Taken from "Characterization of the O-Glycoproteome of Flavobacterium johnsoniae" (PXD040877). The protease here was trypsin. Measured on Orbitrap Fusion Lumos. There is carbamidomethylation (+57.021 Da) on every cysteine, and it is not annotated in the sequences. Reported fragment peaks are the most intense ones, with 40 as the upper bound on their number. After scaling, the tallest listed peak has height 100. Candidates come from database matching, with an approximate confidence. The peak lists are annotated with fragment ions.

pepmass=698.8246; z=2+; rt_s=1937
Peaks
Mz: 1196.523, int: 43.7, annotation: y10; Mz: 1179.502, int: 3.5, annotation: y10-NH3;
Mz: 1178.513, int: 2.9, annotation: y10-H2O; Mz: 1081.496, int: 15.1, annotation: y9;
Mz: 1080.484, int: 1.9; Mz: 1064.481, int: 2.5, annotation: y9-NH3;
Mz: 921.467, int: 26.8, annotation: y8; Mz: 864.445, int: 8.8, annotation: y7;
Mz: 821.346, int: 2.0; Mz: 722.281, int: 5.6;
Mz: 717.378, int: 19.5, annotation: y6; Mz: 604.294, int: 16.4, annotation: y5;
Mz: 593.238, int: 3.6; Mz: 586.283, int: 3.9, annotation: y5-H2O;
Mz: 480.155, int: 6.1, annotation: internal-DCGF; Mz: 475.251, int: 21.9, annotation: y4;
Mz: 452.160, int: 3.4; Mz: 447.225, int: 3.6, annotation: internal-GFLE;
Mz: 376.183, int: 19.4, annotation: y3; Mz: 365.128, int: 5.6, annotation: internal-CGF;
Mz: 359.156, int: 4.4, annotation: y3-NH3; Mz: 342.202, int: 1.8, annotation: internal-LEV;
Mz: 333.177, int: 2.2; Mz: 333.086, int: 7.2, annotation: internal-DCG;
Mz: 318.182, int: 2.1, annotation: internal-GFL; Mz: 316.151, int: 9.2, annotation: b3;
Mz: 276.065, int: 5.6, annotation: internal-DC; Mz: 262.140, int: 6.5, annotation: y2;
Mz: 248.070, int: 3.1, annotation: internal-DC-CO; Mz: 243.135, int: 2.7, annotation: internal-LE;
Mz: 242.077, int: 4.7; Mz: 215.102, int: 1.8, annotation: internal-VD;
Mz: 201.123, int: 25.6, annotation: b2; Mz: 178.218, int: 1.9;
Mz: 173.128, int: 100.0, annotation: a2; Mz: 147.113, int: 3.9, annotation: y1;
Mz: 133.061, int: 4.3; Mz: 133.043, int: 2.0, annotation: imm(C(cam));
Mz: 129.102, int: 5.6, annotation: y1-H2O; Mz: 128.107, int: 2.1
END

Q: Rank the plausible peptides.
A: TVDCGFLEVNDK (0.99)